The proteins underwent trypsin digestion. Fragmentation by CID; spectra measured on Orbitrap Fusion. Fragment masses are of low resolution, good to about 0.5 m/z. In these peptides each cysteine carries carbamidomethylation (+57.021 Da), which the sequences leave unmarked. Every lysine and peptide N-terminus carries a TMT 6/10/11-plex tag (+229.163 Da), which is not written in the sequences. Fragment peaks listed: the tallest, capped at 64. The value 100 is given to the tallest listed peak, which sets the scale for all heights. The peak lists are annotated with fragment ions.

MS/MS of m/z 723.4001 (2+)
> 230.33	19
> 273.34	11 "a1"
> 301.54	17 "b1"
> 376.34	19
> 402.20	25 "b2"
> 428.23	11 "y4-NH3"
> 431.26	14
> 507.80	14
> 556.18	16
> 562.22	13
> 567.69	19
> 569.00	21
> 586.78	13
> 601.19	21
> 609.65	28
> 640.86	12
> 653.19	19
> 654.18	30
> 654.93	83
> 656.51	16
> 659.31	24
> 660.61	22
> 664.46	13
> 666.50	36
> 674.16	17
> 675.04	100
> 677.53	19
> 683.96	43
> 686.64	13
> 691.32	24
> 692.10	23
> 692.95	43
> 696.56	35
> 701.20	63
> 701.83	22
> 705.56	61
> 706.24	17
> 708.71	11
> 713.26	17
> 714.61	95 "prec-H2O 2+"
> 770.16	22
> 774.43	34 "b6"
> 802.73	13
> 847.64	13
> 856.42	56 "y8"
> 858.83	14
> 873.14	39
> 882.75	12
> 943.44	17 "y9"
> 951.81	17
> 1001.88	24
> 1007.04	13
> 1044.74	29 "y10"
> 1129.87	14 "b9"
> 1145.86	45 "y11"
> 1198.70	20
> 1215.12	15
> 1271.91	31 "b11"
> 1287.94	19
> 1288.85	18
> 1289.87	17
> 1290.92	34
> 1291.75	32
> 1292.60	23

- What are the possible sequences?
  ATTSPSVQQAAR
Confidence: secure, 99%
Not ruled out: none

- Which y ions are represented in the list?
  y8, y9, y10 and y11.